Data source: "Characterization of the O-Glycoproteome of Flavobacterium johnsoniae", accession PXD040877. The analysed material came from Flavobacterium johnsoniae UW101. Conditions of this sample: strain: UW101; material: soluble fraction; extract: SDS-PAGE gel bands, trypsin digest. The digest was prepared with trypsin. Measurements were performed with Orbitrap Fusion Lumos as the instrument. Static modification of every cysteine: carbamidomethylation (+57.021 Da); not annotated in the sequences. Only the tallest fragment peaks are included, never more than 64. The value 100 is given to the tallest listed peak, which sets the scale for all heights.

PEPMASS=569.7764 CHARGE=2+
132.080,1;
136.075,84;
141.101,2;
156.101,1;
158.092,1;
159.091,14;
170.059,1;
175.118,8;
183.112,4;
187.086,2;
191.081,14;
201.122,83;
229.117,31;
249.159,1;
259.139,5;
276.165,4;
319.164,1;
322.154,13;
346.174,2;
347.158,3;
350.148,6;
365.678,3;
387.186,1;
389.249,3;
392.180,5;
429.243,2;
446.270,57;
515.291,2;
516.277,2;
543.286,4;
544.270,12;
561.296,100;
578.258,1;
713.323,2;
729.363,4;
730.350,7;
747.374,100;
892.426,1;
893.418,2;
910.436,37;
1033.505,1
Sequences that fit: {"DLYWN[Deamidated]GLTR": "99%"}
Formula: C52H75N13O16; Calculated mass: 1137.5455 Da; Mass error: -6.3 ppm; Explained intensity: 94%; Taxon: Flavobacterium johnsoniae; Measured neutral mass: 1137.538 Da; Residues whose order the peaks leave open: D1-L2
Annotation: imm Y = 136.075 | y1-NH3 = 158.092 | imm W = 159.091 | y1 = 175.118 | a2 = 201.122 | b2 = 229.117 | y2-NH3 = 259.139 | y2 = 276.165 | YW-CO internal = 322.154 | YW internal = 350.148 | y6-NH3(2+) = 365.678 | N[Deamidated]GLT internal = 387.186 | y3 = 389.249 | b3 = 392.180 | y4-NH3 = 429.243 | y4 = 446.270 | y5-H2O = 543.286 | y5-NH3 = 544.270 | y5 = 561.296 | b4 = 578.258 | y6-H2O = 729.363 | y6-NH3 = 730.350 | y6 = 747.374 | y7-H2O = 892.426 | y7-NH3 = 893.418 | y7 = 910.436